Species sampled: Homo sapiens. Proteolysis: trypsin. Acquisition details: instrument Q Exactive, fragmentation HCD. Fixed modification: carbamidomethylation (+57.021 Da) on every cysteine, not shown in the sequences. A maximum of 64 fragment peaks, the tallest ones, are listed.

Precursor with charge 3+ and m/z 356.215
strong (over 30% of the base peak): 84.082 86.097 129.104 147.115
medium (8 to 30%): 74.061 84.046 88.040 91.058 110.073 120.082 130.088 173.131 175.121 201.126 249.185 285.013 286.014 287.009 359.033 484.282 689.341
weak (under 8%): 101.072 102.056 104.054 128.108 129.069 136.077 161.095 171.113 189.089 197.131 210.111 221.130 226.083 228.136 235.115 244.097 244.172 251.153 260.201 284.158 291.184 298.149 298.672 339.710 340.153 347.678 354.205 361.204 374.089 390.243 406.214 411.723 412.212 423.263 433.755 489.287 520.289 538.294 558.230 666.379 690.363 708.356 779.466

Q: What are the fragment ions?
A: 147.115 is y1 +K | 74.061 is y1^2+ | 260.201 is y2 +I | 423.263 is y3 +Y | 538.294 is y4 +D | 666.379 is y5 +K | 779.466 is y6 +L | 390.243 is y6^2+ | 433.755 is y7^2+ +S | 484.282 is y8^2+ +T | 201.126 is b2 +VT | 129.104 is y1-H2O | 130.088 is y1-NH3 | 520.289 is y4-H2O | 173.131 is a2 | 84.082 is immonium K-NH3 | 86.097 is immonium L/I | 88.040 is immonium D | 136.077 is immonium Y

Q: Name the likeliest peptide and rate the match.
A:
- VTSLKDYIK - 99%